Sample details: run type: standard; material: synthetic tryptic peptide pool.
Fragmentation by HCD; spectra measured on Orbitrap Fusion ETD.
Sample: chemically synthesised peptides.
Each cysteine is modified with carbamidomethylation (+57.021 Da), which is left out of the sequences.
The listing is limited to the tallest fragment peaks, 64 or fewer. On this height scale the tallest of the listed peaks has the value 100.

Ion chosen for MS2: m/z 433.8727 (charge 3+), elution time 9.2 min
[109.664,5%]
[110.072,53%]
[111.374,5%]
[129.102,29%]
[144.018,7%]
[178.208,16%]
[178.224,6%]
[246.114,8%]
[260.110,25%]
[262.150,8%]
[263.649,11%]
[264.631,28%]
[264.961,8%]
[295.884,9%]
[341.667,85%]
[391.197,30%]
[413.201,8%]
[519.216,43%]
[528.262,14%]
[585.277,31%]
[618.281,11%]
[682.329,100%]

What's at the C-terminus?
Arginine [R].

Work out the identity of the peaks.
- y2, 262.150
- y3, 391.197
- y4, 528.262
- y4^2, 264.631
- y5, 585.277
- y6, 682.329
- y6^2, 341.667
- b4, 519.216
- b4^2, 260.110
- b5, 618.281
- immonium H, 110.072

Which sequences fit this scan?
PM[Oxidation]HHVPGHESR, 0.99

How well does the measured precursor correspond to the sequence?
m/z calculated: 433.8719. Resulting error: +1.9 ppm.